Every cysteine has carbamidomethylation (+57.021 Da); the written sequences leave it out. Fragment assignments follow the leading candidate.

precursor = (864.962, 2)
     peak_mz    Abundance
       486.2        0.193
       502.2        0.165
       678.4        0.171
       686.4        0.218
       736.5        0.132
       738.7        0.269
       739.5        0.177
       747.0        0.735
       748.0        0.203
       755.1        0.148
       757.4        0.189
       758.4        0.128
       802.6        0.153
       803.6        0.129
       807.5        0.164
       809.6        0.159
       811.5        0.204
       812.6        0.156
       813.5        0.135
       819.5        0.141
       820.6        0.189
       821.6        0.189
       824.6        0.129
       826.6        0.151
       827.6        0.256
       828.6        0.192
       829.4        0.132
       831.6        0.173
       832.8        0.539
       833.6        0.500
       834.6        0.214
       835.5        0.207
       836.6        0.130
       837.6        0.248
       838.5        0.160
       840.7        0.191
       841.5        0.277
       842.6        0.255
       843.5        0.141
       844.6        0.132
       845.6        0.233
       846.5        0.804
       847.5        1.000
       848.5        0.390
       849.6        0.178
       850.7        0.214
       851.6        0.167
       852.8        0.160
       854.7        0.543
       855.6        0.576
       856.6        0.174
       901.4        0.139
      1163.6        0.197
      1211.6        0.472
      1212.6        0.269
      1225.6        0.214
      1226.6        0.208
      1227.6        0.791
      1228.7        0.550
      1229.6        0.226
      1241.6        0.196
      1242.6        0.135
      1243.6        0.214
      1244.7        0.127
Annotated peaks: 686.4: y7+ | 757.4: y8+ +A | 1227.6: y12+ | 678.4: y13++ +K | 755.1: y14++ +H(ox) | 502.2: b4+ | 841.5: b7-H2O+ | 855.6: precursor-H2O++ | 1228.7: y12+ isotope
Proposed peptide: GYH(ox)KPIM(ox)LAGGIGNIR (0.30)
Neutral mass: 1727.909 Da

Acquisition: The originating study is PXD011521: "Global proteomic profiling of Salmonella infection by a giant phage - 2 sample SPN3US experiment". The proteins had been digested by trypsin. The instrument was LTQ Orbitrap Velos. Low-resolution MS/MS; allow 0.5 m/z on fragment masses.